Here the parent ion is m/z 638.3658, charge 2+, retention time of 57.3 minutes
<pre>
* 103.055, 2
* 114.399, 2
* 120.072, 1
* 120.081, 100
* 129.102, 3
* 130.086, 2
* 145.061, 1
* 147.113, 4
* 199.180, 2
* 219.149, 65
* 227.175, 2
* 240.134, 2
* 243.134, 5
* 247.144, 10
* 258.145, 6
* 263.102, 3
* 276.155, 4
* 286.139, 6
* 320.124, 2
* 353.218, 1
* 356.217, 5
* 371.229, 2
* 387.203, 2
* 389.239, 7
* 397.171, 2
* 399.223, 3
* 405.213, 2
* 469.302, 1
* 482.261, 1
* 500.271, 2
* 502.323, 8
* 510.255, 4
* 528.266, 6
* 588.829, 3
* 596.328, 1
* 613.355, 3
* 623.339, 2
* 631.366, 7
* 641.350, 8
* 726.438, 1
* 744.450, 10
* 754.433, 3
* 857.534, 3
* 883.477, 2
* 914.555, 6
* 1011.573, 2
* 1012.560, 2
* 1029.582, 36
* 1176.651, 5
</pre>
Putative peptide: VFN[Deamidated]GLLELLEK - 99%
Molecular formula: C60H98N12O18; Explained intensity: 88%; Backbone bonds with an ion: 10 of 10; Species: Acetivibrio thermocellus
Peak labels: [(120.081, "Imm-F"), (219.149, "a2"), (1029.582, "y9"), (744.450, "y6"), (247.144, "b2"), (502.323, "y4"), (631.366, "y5"), (389.239, "y3"), (286.139, "int(N[Deamidated]GL)"), (914.555, "y8"), (258.145, "y2-H2O"), (1176.651, "y10"), (243.134, "int(LE)"), (356.217, "int(LLE)"), (147.113, "y1"), (276.155, "y2"), (399.223, "int(N[Deamidated]GLL)"), (613.355, "y5-H2O"), (857.534, "y7"), (129.102, "y1-H2O"), (588.829, "y10^2+"), (263.102, "int(FN[Deamidated])"), (227.175, "int(LL)"), (1012.560, "y9-NH3"), (320.124, "int(FN[Deamidated]G)"), (130.086, "y1-NH3"), (199.180, "int(LL-CO)"), (371.229, "y3-H2O"), (1011.573, "y9-H2O"), (469.302, "int(LLEL)"), (726.438, "y6-H2O")]

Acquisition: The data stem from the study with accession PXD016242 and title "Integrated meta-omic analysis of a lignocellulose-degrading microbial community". The sample: organism: SEM1b microbial consortium (Ruminiclostridium thermocellum, Coprothermobacter proteolyticus, Methanothermobacter thermautotrophicus and others); material: cells from culture; medium: spruce cellulose medium; time: 13 h. Proteins were digested with trypsin. Spectra were acquired by HCD fragmentation; the instrument was Q Exactive.